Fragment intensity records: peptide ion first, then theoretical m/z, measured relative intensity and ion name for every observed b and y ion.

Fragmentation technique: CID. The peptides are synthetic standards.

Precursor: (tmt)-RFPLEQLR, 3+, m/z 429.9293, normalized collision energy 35
175.12 683 y1
193.64 368 b1^2
267.17 105 b2^2
273.16 53 y4^2
288.20 263 y2
315.70 105 b3^2
329.70 158 y5^2
372.24 263 b4^2
378.22 158 y6^2
386.27 526 b1
416.26 736 y3
436.76 421 b5^2
451.76 105 y7^2
500.79 999 b6^2
533.34 53 b2
545.30 789 y4
557.33 368 b7^2
658.39 158 y5
755.44 210 y6

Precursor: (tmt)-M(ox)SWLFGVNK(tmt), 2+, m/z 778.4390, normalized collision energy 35
376.28 350 y1
377.21 200 b1
464.24 90 b2
490.32 639 y2
589.39 210 y3
590.34 50 y8^2
646.41 999 y4
650.32 260 b3
763.40 480 b4
793.48 999 y5
906.56 639 y6
910.47 320 b5
967.49 110 b6
1066.56 210 b7
1092.64 300 y7
1179.67 500 y8
1180.60 360 b8

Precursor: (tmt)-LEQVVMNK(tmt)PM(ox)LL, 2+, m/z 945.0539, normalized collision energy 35
472.30 285 b2
600.36 428 b3
699.42 571 b4
700.92 999 b8^2
709.41 143 y10^2
798.49 571 b5
822.96 143 b10^2
879.51 856 b11^2
929.53 285 b6
960.57 143 y6
1043.58 143 b7
1091.62 285 y7
1190.68 285 y8
1400.83 428 b8

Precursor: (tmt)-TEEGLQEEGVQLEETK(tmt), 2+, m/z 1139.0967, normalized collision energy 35
331.22 30 b1
376.28 220 y1
460.26 320 b2
477.32 509 y2
589.30 669 b3
606.37 559 y3
646.32 440 b4
695.87 10 y10^2
735.41 559 y4
759.41 460 b5
759.90 130 y11^2
844.95 20 y13^2
848.49 539 y5
887.47 749 b6
909.47 10 y14^2
973.99 20 y15^2
976.55 599 y6
1016.51 999 b7
1075.62 360 y7
1132.64 20 y8
1145.55 220 b8
1202.57 390 b9
1261.68 659 y9
1301.64 659 b10
1390.73 519 y10
1429.70 450 b11
1518.78 240 y11
1542.78 250 b12
1631.87 110 y12
1671.83 450 b13
1688.89 460 y13
1800.87 300 b14
1817.93 190 y14
1901.92 110 b15
1946.98 80 y15

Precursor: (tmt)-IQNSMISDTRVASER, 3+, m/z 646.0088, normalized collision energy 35
343.25 40 b1
359.20 20 y6^2
391.19 30 y3
409.73 999 y7^2
462.23 80 y4
467.24 20 y8^2
471.31 60 b2
510.76 10 y9^2
561.30 130 y5
567.30 20 y10^2
585.36 40 b3
632.82 10 y11^2
672.39 70 b4
676.34 20 y12^2
688.36 40 b10^2
733.36 30 y13^2
737.90 30 b11^2
773.42 50 b12^2
797.39 120 y14^2
803.43 160 b5
816.93 50 b13^2
818.45 50 y7
881.45 519 b14^2
916.51 100 b6
1003.54 80 b7
1118.57 529 b8
1133.59 30 y10

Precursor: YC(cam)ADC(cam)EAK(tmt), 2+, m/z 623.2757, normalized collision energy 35
324.10 370 b2
368.70 10 y4^2
376.28 619 y1
395.14 110 b3
447.31 769 y2
461.73 20 y6^2
510.17 280 b4
541.74 180 y7^2
576.36 400 y3
670.20 150 b5
736.39 410 y4
799.24 230 b6
851.41 460 y5
870.28 300 b7
922.45 999 y6

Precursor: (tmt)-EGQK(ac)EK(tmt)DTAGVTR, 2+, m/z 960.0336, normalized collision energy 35
276.17 20 y2
359.21 70 b1
360.19 20 y7^2
375.24 30 y3
416.23 30 b2
432.26 30 y4
503.29 90 y5
538.82 30 y8^2
544.29 130 b3
600.85 20 b6^2
603.34 50 y9^2
604.34 999 y6
658.37 180 b7^2
688.39 50 y10^2
714.40 130 b4
719.37 100 y7
744.41 80 b9^2
772.92 270 b10^2
780.93 480 y12^2
822.45 100 b11^2
843.44 230 b5
872.98 300 b12^2
1076.63 190 y8
1200.70 60 b6
1205.67 80 y9
1315.73 879 b7
1375.77 40 y10
1487.81 20 b9
1503.83 10 y11
1544.83 60 b10
1560.85 80 y12
1744.95 40 b12

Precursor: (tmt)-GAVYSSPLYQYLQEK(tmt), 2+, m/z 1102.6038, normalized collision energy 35
358.23 220 b2
376.28 210 y1
457.30 430 b3
505.32 190 y2
620.36 470 b4
633.38 260 y3
705.90 60 y9^2
707.39 440 b5
746.46 310 y4
749.41 20 y10^2
794.42 619 b6
874.46 20 y12^2
891.48 40 b7
909.52 430 y5
1004.56 350 b8
1037.58 300 y6
1167.62 260 b9
1200.65 350 y7
1295.68 300 b10
1313.73 60 y8
1410.78 999 y9
1458.75 180 b11
1497.82 360 y10
1571.83 180 b12
1584.85 390 y11
1699.89 100 b13
1747.91 310 y12
1828.93 150 b14
1846.98 100 y13
1918.02 20 y14